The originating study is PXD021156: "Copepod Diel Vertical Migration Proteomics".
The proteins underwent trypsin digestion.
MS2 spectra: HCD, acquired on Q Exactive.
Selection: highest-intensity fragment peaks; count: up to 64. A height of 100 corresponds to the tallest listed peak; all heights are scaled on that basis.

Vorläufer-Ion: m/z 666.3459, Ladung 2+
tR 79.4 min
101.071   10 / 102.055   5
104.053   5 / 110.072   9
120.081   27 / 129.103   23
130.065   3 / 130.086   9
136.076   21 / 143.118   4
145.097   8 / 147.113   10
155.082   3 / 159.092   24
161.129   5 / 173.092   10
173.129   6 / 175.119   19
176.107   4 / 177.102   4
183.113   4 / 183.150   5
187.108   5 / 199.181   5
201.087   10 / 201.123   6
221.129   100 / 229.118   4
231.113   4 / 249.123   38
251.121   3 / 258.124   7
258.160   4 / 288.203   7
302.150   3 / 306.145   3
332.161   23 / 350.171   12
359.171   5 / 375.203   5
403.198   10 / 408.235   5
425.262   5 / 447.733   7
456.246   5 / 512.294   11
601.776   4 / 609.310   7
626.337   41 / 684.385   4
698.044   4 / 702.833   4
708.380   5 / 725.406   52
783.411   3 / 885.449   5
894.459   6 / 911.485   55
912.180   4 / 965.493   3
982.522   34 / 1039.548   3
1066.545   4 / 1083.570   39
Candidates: {"TFTAWVNSHLR": 0.99}
Mods: none
Molecular formula: C61H90N18O16
Error: -0.7 ppm
Cleavages seen: 9 of 10
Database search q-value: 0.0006
Observed mass: 1330.677 Da
Order taken from the database: T1-F2
Peak assignments:
  175.119 y1
  288.203 y2
  425.262 y3
  512.294 y4
  626.337 y5
  725.406 y6
  911.485 y7
  456.246 y7++
  982.522 y8
  1083.570 y9
  249.123 b2
  350.171 b3
  408.235 y3-NH3
  609.310 y5-NH3
  708.380 y6-NH3
  894.459 y7-NH3
  447.733 y7-NH3++
  965.493 y8-NH3
  1066.545 y9-NH3
  231.113 b2-H2O
  332.161 b3-H2O
  403.198 b4-H2O
  221.129 a2
  145.097 int. TA-CO
  155.082 int. TA-H2O
  173.092 int. TA
  258.124 int. AW
  359.171 int. TAW
  110.072 immonium H
  120.081 immonium F
  159.092 immonium W